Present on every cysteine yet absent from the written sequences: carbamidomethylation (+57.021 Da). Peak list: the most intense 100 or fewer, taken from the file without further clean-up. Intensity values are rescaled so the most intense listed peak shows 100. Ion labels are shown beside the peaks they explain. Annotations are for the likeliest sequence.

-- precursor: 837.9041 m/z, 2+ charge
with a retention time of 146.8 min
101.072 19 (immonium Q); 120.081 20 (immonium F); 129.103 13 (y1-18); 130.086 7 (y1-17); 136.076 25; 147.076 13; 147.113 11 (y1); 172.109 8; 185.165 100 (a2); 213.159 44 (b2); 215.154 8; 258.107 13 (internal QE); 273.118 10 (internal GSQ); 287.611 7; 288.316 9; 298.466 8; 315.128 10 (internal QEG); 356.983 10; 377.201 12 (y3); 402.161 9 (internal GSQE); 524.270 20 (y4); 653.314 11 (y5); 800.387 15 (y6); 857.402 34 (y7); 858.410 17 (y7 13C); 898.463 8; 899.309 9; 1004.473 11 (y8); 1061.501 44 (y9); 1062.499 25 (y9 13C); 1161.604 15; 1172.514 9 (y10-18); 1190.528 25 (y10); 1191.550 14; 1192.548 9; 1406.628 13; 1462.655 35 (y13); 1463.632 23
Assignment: LVGSQEGFGFEFTEK - 99%
PTMs: none
Formula: C77H111N17O25
Precursor error: -0.0 ppm
Matched intensity: 74%
Bonds covered: 10 of 14
Source protein: 3-isopropylmalate dehydrogenase (LOC112274636, A0A2K1IMW2)
Residues the ladder does not order: L1-V2, G3-Q5, T13-E14

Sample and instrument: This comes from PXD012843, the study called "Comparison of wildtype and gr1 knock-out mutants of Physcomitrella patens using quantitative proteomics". Taxonomy: Physcomitrium patens. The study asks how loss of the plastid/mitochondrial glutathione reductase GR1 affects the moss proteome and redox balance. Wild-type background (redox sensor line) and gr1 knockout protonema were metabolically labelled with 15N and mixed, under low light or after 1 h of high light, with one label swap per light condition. Experimental condition: material: protonema; treatment: high light; time: 1 h; mixed genotypes: wild type background (plastid roGFP2 sensor line) and gr1 knockout. Cleaved with trypsin. Mass spectrometer Q Exactive, fragmentation HCD.